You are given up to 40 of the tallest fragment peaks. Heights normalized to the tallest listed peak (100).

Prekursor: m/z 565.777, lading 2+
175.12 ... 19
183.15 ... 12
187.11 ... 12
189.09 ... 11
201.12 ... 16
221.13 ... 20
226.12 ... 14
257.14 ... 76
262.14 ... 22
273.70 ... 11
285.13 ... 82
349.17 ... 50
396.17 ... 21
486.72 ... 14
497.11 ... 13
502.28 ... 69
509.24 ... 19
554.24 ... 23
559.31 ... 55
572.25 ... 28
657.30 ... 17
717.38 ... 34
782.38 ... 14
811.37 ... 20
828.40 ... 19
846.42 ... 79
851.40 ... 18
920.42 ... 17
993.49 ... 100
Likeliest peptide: HFEASPLSDK
Estimated probability: 0.99
Competing matches: none
Modified residues: none
Theoretical neutral mass: 1129.5404 Da
Neutral mass: 1129.539 Da
Residues the ladder does not order: A4-S5, P6-L7, D9-K10
Fragment annotation: {"201.12": "int(LS)", "257.14": "a2", "262.14": "y2", "285.13": "b2", "349.17": "y3", "396.17": "b3-H2O", "554.24": "b5-H2O", "559.31": "y5", "572.25": "b5", "717.38": "y7", "782.38": "b7", "828.40": "y8-H2O", "846.42": "y8", "851.40": "b8-H2O", "993.49": "y9"}

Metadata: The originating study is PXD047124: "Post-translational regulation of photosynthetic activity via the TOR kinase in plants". Sample: Nicotiana benthamiana. The study asks how TOR kinase regulates the chloroplast ppGpp synthase RSH3. Proteomic runs in Nicotiana benthamiana leaves test proximity labelling of proteins by TurboID-LST8 against a TurboID-YFP control (with or without co-expressed RSH3-GFP, 30 min or 2 h biotin). They also map phosphosites on immunoprecipitated RSH3 N-terminal region-GFP after TOR inhibition with AZD-8055 or a mock control. The sample: material: leaf; treatment: biotin labelling; extract: streptavidin enrichment of biotinylated proteins. Protein cleavage by trypsin. These are HCD spectra acquired on Q Exactive.